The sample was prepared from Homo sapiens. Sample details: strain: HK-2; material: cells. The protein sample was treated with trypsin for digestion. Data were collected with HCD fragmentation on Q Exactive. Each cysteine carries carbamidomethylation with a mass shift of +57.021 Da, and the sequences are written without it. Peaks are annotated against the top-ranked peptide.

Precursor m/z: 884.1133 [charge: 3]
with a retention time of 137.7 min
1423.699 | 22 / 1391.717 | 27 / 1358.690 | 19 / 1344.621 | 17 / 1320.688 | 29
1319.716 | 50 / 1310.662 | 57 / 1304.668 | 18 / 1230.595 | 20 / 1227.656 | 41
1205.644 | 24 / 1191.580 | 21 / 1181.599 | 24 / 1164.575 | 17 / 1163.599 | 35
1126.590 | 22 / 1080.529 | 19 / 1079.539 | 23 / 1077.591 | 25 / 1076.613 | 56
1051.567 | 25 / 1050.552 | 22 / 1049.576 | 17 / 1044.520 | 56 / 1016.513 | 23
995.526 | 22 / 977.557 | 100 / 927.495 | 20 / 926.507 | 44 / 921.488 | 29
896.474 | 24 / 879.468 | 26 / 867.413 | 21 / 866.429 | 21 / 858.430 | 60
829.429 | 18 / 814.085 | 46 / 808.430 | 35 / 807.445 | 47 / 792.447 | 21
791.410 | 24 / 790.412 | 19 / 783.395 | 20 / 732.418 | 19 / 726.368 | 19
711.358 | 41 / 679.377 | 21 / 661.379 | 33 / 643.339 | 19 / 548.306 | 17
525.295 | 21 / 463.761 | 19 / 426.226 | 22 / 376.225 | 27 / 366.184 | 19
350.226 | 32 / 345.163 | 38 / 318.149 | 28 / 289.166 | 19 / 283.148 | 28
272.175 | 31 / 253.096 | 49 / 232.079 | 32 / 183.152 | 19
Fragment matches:
b(2): 253.096
y(3): 289.166
b(3): 366.184
y(4): 426.226
y(5): 525.295
b(6)-H2O: 661.379
b(6): 679.377
y(7): 711.358
b(7): 792.447
y(8): 858.430
b(8): 921.488
y(9): 1044.520
b(9): 1049.576
b(19)^2: 1181.599
y(10): 1230.595
y(11): 1344.621
What it could be:
* HDIITVLEQQENWWFGEVHGGR (99%)
Chemical formula: C120H172N34O35; Theoretical neutral mass: 2649.2724 Da; Precursor mass error: +17.2 ppm; Bonds covered: 14 of 21; From protein: Intersectin-2 (ITSN2, Q9NZM3); Protein positions: 922-943; Taxon: Homo sapiens; Measured neutral mass: 2649.318 Da; Order not fixed by the main ion series: H1-D2, I4-V6, Q10-E11, G16-E17, G20-R22